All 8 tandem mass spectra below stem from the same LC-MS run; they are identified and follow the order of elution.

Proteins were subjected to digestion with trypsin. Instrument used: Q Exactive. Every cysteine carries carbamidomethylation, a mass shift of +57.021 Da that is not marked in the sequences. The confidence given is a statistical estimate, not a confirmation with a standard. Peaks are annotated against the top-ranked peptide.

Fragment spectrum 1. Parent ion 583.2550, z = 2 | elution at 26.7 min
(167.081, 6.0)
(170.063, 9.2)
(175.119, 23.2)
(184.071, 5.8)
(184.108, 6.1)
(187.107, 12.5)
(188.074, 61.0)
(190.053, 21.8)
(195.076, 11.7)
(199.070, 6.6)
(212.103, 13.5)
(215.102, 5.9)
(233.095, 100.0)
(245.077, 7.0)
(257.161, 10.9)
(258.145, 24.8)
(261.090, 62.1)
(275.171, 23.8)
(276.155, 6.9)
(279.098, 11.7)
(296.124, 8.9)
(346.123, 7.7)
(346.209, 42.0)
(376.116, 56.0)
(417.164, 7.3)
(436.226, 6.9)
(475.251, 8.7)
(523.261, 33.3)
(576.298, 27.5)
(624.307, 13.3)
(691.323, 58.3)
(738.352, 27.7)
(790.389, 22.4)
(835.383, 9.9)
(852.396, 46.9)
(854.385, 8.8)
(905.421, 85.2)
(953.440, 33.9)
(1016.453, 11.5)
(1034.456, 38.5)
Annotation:
- 187.107: internal-DV-CO
- 215.102: internal-DV
- 233.095: a2
- 245.077: internal-ED
- 257.161: y2-H2O
- 258.145: y2-NH3
- 261.090: b2
- 275.171: y2
- 346.123: internal-DTE
- 346.209: y3
- 376.116: b3
- 417.164: internal-DTEA
- 475.251: y4
- 576.298: y5
- 691.323: y6
- 790.389: y7
- 905.421: y8
- 1016.453: y9-H2O
- 1034.456: y9
Best hit: MEDVDTEAQK
Estimated confidence: 99%
Modifications: none; Intensity explained: 62%; Order not fixed by the main ion series: Q9-K10

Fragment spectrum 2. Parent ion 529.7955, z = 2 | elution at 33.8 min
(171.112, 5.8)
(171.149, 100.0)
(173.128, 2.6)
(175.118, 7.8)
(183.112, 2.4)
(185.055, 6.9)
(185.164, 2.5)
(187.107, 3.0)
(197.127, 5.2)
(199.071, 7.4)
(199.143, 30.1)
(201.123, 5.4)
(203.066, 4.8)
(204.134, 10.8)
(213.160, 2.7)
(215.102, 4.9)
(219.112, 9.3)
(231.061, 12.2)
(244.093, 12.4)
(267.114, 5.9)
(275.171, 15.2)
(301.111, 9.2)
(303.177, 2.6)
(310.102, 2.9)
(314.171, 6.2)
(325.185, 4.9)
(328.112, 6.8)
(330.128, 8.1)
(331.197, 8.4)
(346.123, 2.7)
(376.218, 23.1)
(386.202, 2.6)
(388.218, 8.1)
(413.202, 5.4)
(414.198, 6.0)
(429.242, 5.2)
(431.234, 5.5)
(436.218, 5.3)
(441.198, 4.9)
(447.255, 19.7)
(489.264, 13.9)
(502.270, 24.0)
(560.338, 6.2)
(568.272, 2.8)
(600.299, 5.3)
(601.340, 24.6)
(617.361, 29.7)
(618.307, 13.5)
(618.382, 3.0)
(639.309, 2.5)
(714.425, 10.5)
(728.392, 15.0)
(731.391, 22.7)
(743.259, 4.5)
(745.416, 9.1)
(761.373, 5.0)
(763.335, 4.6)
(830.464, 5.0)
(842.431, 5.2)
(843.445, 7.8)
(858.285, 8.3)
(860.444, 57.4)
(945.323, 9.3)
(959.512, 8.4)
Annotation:
- 171.112: internal-GL
- 171.149: a2
- 187.107: y2-NH3
- 199.143: b2
- 204.134: y2
- 215.102: internal-VD
- 244.093: internal-DQ
- 275.171: y3
- 301.111: internal-DQG
- 314.171: b3
- 376.218: y4
- 414.198: internal-DQGL
- 429.242: y5-H2O
- 447.255: y5
- 560.338: y6
- 617.361: y7
- 728.392: y8-NH3
- 745.416: y8
- 842.431: y9-H2O
- 860.444: y9
- 959.512: y10
Best hit: VVDQGLATAGK
Estimated confidence: 99%
Modifications: none; Intensity explained: 55%; Order not fixed by the main ion series: G10-K11

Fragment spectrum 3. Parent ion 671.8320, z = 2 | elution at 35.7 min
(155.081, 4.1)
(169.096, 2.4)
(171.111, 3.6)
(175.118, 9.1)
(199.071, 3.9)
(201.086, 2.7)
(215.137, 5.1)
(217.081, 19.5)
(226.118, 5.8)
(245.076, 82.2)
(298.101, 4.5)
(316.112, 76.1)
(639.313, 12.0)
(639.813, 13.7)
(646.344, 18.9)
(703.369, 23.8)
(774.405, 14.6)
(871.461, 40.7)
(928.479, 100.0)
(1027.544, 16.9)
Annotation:
- 155.081: internal-GP
- 169.096: internal-PA
- 171.111: internal-AV
- 175.118: y1
- 201.086: internal-EA
- 217.081: a2
- 226.118: internal-GPA
- 245.076: b2
- 298.101: b3-H2O
- 316.112: b3
- 646.344: y6
- 703.369: y7
- 774.405: y8
- 871.461: y9
- 928.479: y10
- 1027.544: y11
Best hit: DEAVGPAGPTTATR
Estimated confidence: 99%
Modifications: none; Intensity explained: 92%; Order not fixed by the main ion series: D1-E2, P9-T13

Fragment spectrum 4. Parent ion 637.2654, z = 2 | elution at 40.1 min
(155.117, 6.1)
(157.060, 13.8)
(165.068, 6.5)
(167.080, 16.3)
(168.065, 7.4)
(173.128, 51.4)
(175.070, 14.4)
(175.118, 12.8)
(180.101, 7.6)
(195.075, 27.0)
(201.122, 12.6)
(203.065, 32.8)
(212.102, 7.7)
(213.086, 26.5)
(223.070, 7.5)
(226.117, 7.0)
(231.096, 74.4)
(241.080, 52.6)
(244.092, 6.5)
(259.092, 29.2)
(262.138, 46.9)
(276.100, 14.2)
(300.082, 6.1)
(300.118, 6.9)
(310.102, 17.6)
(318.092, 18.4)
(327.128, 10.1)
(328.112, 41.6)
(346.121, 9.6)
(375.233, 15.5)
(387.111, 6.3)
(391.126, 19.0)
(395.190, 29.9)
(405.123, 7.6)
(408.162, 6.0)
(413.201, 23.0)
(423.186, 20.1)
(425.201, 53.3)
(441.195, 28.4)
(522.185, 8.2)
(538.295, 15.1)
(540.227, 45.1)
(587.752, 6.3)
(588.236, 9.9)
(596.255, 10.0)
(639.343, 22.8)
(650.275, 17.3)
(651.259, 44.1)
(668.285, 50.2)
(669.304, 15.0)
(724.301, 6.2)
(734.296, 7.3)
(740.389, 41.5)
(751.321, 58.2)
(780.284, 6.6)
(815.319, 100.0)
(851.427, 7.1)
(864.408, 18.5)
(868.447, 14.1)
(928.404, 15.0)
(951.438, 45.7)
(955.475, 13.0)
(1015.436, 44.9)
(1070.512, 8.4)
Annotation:
- 173.128: internal-SL-CO
- 201.122: internal-SL
- 231.096: a2
- 241.080: b2-H2O
- 244.092: internal-QD
- 259.092: b2
- 262.138: y2
- 276.100: internal-M[Oxidation]Q
- 328.112: b3-H2O
- 346.121: b3
- 391.126: internal-M[Oxidation]QD
- 408.162: y6²⁺
- 425.201: y3
- 441.195: b4-H2O
- 522.185: internal-QDYD
- 540.227: y4
- 588.236: b5-H2O
- 650.275: y5-H2O
- 651.259: y5-NH3
- 668.285: y5
- 734.296: b6
- 751.321: y6-CH4SO
- 815.319: y6
- 864.408: y7-CH4SO
- 928.404: y7
- 951.438: y8-CH4SO
- 1015.436: y8
Best hit: EESLM[Oxidation]QDYDK
Estimated confidence: 99%
Modifications: oxidation on M5; Intensity explained: 64%; Order not fixed by the main ion series: D9-K10
Likely also present: SDDSQTTYSIR, 2+, precursor 636.79. Ions: y1 175.118, b2 203.065, b3 318.092, y3 375.233, b4 405.123, y4 538.295, y5 639.343, y6 740.389, y7 868.447, y8 955.475, y9 1070.512

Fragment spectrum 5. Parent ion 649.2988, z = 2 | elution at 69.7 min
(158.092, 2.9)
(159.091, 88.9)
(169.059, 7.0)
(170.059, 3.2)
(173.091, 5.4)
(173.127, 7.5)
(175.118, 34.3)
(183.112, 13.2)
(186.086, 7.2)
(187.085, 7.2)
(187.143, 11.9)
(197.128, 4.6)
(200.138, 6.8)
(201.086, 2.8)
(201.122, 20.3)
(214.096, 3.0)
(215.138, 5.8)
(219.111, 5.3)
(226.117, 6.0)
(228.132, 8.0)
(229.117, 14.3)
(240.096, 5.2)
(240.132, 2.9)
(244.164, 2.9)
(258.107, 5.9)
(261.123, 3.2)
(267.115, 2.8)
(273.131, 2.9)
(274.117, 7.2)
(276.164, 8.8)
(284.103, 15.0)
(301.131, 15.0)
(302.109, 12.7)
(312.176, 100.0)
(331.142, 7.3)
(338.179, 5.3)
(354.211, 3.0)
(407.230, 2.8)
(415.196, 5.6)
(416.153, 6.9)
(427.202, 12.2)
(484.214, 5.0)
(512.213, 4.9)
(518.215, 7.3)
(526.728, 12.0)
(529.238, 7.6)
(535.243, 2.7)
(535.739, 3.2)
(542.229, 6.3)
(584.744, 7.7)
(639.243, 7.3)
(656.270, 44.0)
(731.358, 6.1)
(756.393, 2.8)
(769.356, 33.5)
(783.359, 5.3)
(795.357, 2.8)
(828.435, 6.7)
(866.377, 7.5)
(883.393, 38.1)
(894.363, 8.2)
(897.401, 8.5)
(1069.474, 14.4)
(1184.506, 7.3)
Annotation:
- 158.092: y1-NH3
- 159.091: imm. W
- 175.118: y1
- 200.138: internal-NI-CO
- 201.122: a2
- 228.132: internal-NI
- 229.117: b2
- 274.117: internal-DW-CO
- 302.109: internal-DW
- 312.176: y2
- 415.196: b3
- 416.153: internal-DWN
- 427.202: y3
- 512.213: b4-NH3
- 526.728: y8-NH3²⁺
- 529.238: b4
- 535.243: y8²⁺
- 542.229: y4
- 639.243: y5-NH3
- 656.270: y5
- 769.356: y6
- 866.377: y7-NH3
- 883.393: y7
- 1069.474: y8
- 1184.506: y9
Best hit: LDWNINDDHR
Estimated confidence: 99%
Modifications: none; Intensity explained: 68%; Order not fixed by the main ion series: none

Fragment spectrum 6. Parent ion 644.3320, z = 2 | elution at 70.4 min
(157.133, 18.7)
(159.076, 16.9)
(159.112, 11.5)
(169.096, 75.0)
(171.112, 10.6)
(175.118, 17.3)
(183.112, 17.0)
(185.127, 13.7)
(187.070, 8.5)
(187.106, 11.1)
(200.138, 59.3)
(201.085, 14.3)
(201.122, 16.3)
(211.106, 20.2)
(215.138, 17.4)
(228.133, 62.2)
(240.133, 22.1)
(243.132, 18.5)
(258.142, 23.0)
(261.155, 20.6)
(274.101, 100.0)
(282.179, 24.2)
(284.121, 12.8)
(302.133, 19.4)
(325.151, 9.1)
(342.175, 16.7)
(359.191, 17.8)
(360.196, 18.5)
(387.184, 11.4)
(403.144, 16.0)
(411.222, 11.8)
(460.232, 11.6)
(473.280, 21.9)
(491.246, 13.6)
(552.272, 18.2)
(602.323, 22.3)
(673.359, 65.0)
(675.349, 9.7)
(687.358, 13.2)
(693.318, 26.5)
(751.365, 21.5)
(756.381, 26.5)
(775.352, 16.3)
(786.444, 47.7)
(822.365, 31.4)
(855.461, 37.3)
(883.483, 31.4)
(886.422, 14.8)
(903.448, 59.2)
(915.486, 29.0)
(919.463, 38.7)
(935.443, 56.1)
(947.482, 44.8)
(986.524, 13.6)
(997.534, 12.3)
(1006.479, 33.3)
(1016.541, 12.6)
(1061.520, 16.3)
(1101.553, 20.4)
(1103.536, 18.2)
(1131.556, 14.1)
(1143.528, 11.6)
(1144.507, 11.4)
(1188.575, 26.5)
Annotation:
- 159.112: a2
- 169.096: b2-H2O
- 175.118: y1
- 187.106: b2
- 274.101: internal-SDA
- 284.121: b3-H2O
- 302.133: b3
- 360.196: y3
- 403.144: internal-SDAE
- 473.280: y4
- 602.323: y5
- 673.359: y6
- 786.444: y7
- 915.486: y8
- 986.524: y9
- 1101.553: y10
- 1188.575: y11
Best hit: VSDAEIAELGQR
Estimated confidence: 99%
Modifications: none; Intensity explained: 33%; Order not fixed by the main ion series: G10-Q11

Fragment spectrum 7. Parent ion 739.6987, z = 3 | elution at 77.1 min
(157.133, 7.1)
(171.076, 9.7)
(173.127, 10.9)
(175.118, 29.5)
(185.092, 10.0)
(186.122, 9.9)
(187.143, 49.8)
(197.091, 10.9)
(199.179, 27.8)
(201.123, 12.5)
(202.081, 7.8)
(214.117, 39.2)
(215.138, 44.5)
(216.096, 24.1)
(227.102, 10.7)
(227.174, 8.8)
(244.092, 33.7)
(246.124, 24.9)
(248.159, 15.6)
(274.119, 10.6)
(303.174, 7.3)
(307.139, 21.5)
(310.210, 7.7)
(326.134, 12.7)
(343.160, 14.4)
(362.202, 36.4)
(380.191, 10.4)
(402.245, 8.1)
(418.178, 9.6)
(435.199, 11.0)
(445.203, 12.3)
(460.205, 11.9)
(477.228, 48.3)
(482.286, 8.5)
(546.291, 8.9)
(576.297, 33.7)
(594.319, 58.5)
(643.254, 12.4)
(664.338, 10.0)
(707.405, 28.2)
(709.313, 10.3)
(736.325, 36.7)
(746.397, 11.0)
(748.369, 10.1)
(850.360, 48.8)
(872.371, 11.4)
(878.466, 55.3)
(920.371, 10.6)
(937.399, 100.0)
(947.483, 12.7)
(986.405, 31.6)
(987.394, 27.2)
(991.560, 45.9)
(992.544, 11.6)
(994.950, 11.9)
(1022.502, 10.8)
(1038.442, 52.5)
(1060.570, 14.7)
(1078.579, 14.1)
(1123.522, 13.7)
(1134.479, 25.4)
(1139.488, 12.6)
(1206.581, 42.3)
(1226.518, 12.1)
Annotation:
- 173.127: internal-LS-CO
- 187.143: a2
- 201.123: internal-LS
- 202.081: internal-SN
- 215.138: b2
- 216.096: internal-NT
- 248.159: y2
- 310.210: b3-H2O
- 362.202: y3
- 380.191: internal-LEH
- 460.205: y4-NH3
- 477.228: y4
- 576.297: y5
- 594.319: b5
- 707.405: b6
- 736.325: y6
- 850.360: y7
- 878.466: b9
- 920.371: y8-NH3
- 937.399: y8
- 991.560: b10
- 1038.442: y9
- 1060.570: b11-H2O
- 1078.579: b11
- 1139.488: y10
- 1226.518: y11
Best hit: ITLEHIGGGLSTTSNCVDNTK
Estimated confidence: 99%
Modifications: only the fixed ones; Intensity explained: 57%; Order not fixed by the main ion series: I1-T2, L3-H5, T20-K21

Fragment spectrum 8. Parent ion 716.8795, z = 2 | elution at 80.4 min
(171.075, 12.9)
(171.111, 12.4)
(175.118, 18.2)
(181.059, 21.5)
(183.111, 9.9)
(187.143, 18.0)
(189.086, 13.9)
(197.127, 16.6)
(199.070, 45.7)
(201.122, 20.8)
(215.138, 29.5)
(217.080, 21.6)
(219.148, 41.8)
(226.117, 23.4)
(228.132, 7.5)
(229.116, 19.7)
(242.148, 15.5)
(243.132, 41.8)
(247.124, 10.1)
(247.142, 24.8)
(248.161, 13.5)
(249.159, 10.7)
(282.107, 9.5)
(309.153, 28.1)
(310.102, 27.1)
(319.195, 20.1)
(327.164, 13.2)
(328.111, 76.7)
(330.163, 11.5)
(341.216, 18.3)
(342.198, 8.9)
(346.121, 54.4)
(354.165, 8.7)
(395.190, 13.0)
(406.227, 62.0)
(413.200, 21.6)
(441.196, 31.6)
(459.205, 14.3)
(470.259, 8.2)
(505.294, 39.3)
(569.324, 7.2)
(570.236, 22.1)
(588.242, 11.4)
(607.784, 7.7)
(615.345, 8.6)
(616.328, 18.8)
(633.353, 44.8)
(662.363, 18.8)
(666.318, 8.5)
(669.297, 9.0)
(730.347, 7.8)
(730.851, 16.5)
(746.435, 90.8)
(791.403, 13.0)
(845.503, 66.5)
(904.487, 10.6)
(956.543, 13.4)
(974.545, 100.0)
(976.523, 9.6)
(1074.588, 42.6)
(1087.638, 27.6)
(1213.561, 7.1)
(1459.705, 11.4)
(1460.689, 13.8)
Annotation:
- 189.086: a2
- 199.070: b2-H2O
- 201.122: internal-EV-CO
- 215.138: internal-EI-CO
- 217.080: b2
- 228.132: internal-QV
- 229.116: internal-EV
- 242.148: internal-IQ
- 243.132: internal-EI
- 248.161: y2
- 319.195: y3
- 328.111: b3-H2O
- 330.163: internal-SEI
- 341.216: internal-VIQ
- 342.198: internal-IEV
- 346.121: b3
- 406.227: y4
- 441.196: b4-H2O
- 459.205: b4
- 470.259: internal-EVIQ
- 505.294: y5
- 570.236: b5-H2O
- 588.242: b5
- 615.345: y6-H2O
- 616.328: y6-NH3
- 633.353: y6
- 669.297: b6-H2O
- 746.435: y7
- 845.503: y8
- 956.543: y9-H2O
- 974.545: y9
Best hit: ESEIEVIQVSATK
Estimated confidence: 99%
Modifications: none; Intensity explained: 64%; Order not fixed by the main ion series: E1-S2, T12-K13